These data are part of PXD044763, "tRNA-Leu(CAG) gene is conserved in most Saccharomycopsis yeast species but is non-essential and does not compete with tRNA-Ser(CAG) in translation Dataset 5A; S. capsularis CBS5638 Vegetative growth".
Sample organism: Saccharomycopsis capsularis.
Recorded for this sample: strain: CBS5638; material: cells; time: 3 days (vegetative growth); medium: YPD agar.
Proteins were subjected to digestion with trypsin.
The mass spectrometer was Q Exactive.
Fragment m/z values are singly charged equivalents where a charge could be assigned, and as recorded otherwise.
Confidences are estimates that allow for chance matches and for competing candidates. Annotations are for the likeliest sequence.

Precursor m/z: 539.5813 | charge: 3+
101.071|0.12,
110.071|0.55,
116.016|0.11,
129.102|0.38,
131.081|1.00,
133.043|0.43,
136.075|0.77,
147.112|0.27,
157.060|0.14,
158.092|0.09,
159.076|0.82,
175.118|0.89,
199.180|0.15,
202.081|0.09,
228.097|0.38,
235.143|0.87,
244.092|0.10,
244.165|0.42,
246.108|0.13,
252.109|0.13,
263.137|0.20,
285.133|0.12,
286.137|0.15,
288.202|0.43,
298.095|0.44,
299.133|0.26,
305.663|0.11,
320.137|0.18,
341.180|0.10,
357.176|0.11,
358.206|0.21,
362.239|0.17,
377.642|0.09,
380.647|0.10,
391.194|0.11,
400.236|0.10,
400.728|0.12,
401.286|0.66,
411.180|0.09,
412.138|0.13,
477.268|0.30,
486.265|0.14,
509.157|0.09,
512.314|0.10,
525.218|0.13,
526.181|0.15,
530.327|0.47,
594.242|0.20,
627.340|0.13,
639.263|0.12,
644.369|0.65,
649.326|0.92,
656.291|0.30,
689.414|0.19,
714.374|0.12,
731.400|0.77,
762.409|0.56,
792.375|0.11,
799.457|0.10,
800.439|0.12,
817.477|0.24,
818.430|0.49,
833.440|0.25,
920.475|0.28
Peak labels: [(175.118, "y1"), (288.202, "y2"), (401.286, "y3"), (530.327, "y4"), (644.369, "y5"), (731.400, "y6"), (818.430, "y7"), (411.180, "b3"), (525.218, "b4"), (639.263, "b5"), (320.137, "b5++"), (158.092, "y1-NH3"), (512.314, "y4-H2O"), (627.340, "y5-NH3"), (714.374, "y6-NH3"), (357.176, "internal NEL"), (412.138, "internal C(cam)HN"), (526.181, "internal C(cam)HNN"), (110.071, "immonium H"), (133.043, "immonium C(cam)")]
Peptide: IC(cam)HNNC(cam)SSNELIR
Confidence: 99%
Modified residues: carbamidomethylation on C2 and carbamidomethylation on C6; Precursor error: +1.6 ppm; Protein match: Dynamin-related GTPase (DASC09_001610, A0AAV5QE43); Protein positions: 479-491; Neutral mass: 1615.722 Da; Residues whose order the peaks leave open: I1-H3